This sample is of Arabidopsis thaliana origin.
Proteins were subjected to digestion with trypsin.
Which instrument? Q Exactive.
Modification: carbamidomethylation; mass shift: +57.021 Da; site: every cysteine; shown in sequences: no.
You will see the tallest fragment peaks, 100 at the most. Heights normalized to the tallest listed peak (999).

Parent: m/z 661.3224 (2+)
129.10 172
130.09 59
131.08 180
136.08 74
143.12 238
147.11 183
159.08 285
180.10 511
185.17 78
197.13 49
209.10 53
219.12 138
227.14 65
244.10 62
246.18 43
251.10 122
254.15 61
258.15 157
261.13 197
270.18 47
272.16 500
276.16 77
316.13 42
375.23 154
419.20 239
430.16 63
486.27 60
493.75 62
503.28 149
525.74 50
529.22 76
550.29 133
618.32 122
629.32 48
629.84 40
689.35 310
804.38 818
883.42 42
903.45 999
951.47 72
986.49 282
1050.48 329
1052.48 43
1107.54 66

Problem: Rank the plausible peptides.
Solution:
* SALM(ox)VDADQVEK - 99%

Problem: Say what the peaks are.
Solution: 129.10 [y1-H2O]; 130.09 [y1-NH3]; 131.08 [a2]; 147.11 [y1]; 159.08 [b2]; 254.15 [b3-H2O]; 258.15 [y2-H2O]; 261.13 [int. LM(ox)]; 272.16 [b3]; 276.16 [y2]; 375.23 [y3]; 419.20 [b4]; 430.16 [int. DADQ]; 486.27 [y4-NH3]; 493.75 [y9-CH4SO++]; 503.28 [y4]; 525.74 [y9++]; 618.32 [y5]; 629.32 [precursor-CH4SO++]; 689.35 [y6]; 804.38 [y7]; 883.42 [b9-CH4SO]; 903.45 [y8]; 986.49 [y9-CH4SO]; 1050.48 [y9]

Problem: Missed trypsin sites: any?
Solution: Missed sites: 0.

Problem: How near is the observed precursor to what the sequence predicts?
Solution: That is an error of +5.4 ppm, since the calculated m/z is 661.3188.